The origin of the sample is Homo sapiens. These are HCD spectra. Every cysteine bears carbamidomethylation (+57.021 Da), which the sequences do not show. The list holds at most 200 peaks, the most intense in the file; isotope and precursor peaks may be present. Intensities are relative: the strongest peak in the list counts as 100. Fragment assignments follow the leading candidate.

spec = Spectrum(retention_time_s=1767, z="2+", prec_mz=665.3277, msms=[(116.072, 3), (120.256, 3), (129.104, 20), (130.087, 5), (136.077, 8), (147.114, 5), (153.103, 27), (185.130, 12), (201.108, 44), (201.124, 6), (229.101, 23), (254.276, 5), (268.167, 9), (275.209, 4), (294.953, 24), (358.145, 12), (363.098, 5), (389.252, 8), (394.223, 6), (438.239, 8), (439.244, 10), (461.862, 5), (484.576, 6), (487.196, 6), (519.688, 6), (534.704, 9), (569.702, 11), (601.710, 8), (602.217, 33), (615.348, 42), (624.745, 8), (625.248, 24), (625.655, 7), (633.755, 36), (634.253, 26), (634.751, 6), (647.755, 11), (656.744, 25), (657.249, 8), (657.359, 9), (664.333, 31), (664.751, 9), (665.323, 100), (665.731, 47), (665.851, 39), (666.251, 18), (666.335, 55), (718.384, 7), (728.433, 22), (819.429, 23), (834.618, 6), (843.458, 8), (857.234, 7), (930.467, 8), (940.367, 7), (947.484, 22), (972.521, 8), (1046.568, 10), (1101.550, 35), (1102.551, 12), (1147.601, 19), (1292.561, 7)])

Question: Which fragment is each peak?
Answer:
129.10	y(1)-18
130.09	y(1)-17
147.11	y(1)
201.11	a(2)
229.10	b(2)
275.21	y(2)
358.15	b(3)
389.25	y(3)
602.22	b(5)
615.35	y(5)
665.32	precursor^2
728.43	y(6)
843.46	y(7)
1101.55	y(9)
1102.55	y(9)+i

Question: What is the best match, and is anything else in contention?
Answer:
1) PMEEDLPENKK [0.99]

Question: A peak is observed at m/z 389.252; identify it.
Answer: m/z 389.252 is y(3): the last 3 residues (NKK), charge 1+.

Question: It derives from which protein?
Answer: Stress-induced-phosphoprotein 1 (STIP1, P31948), residues 213 to 223.